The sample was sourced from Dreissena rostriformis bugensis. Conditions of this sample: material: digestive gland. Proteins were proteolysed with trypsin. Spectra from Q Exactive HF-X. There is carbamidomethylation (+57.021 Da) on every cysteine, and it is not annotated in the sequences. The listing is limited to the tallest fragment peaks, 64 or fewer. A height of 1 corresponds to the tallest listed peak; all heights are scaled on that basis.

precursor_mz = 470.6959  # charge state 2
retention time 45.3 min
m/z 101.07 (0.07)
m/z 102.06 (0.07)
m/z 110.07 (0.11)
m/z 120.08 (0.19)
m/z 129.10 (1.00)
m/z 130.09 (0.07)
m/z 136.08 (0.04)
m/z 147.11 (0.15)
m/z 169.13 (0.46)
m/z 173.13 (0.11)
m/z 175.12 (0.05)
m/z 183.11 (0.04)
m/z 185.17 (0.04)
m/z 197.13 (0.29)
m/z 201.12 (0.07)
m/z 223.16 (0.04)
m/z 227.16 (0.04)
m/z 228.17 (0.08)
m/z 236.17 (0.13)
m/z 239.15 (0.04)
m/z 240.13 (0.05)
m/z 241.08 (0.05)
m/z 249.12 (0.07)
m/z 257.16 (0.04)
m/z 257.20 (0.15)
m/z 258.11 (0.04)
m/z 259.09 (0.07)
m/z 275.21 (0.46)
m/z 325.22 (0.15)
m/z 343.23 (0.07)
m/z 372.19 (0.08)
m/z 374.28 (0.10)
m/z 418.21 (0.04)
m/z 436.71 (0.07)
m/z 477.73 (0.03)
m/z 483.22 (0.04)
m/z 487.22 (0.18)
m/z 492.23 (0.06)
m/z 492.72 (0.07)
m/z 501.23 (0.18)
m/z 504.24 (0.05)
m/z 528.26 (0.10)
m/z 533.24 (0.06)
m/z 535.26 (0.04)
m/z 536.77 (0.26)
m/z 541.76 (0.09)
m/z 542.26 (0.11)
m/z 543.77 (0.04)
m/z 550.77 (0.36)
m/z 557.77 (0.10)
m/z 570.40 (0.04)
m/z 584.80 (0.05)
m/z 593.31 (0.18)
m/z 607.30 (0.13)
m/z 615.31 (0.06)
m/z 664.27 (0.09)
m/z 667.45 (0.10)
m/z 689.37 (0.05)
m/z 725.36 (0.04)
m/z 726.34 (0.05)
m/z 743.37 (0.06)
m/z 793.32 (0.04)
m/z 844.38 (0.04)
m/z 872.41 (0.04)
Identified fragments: 175.12 [y1 +R] | 418.21 [y3 +EN] | 533.24 [y4 +D] | 664.27 [y5 +M] | 793.32 [y6 +E] | 258.11 [y4-H2O++] | 249.12 [a2] | 102.06 [E immonium] | 120.08 [F immonium]
Top hit: FEMDENR
Match confidence: 90%
Also possible: none close
Mods: none
Molecular formula: C38H57N11O15S
Matched intensity: 9%
Cleavages seen: 5 of 6
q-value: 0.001
From protein: COMM domain-containing protein 1 (DPMN_101748, A0A9D4LJI4)
Protein positions: 161-167
Precursor neutral mass: 939.377 Da